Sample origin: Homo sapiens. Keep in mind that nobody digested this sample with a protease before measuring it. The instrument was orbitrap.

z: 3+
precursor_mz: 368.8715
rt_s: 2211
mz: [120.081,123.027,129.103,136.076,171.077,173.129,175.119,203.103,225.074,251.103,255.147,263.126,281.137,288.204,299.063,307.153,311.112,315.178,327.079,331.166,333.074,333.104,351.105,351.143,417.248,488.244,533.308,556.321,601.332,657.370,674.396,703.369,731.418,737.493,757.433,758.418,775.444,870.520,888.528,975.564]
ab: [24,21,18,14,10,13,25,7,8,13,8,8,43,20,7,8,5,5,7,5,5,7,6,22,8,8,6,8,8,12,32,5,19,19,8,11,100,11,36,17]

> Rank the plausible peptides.
1) ESLTTREIR (confidence 99%)

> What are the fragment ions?
775.444 is y6, 888.528 is y7, 674.396 is y5, 175.119 is y1, 288.204 is y2, 975.564 is y8, 657.370 is y5-NH3, 758.418 is y6-NH3, 870.520 is y7-H2O, 417.248 is y3, 488.244 is int(TTRE), 757.433 is y6-H2O, 556.321 is y4-NH3, 203.103 is int(TT)

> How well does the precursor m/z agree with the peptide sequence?
The m/z should be 368.8718 in theory, so the error is -0.7 ppm.

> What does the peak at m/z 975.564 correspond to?
m/z: 975.564 | Ion: y8 | Description: the last 8 residues (SLTTREIR), charge 1+

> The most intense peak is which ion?
What appears at m/z 775.444 is y6, namely the last 6 residues (TTREIR), charge 1+.

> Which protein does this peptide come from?
Neuroepithelial cell-transforming gene 1 protein (NET1, Q7Z628), residues 166 to 174.